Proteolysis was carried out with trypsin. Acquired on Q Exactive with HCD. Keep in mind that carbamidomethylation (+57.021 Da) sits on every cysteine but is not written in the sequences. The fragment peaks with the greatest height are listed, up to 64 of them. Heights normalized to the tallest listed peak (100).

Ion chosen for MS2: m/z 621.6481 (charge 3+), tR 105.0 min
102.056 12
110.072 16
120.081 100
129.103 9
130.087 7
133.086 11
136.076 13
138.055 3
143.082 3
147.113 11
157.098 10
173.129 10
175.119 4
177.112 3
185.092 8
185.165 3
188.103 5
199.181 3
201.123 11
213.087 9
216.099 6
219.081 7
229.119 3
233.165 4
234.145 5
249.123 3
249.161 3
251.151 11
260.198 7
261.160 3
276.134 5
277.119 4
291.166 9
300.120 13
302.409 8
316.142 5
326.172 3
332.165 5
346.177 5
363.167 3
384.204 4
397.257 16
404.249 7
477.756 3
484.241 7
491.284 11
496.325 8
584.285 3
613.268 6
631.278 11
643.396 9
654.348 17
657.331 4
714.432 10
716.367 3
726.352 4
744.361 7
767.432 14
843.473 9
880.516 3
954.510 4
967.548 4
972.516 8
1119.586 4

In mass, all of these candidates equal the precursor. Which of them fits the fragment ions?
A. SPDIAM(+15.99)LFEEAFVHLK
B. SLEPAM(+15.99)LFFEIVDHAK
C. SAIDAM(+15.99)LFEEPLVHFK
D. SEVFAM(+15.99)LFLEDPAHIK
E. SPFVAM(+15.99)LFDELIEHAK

A
Looking at matched b and y ions, we get 14 for A, 2 for B, 2 for C, 3 for D and 4 for E.

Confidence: high
Ion assignments: E immonium (102.06); H immonium (110.07); F immonium (120.08); y1-H2O (129.10); y1-NH3 (130.09); y1 (147.11); a2 (157.10); b2 (185.09); internal DI-CO (201.12); internal PD (213.09); internal AM(+15.99) (219.08); internal DI (229.12); internal LF-CO (233.17); internal FE-CO (249.12); internal HL (251.15); y2 (260.20); internal LF (261.16); internal FE (277.12); b3 (300.12); internal PDI (326.17); internal IAM(+15.99) (332.17); internal FVH (384.20); y3 (397.26); y8-H2O^2 (477.76); b5 (484.24); y4 (496.33); b6-H2O (613.27); b6 (631.28); y5 (643.40); internal PDIAM(+15.99)L (657.33); y6 (714.43); a7 (716.37); b7-H2O (726.35); b7 (744.36); y7 (843.47); y8-H2O (954.51); y8 (972.52); y9 (1119.59)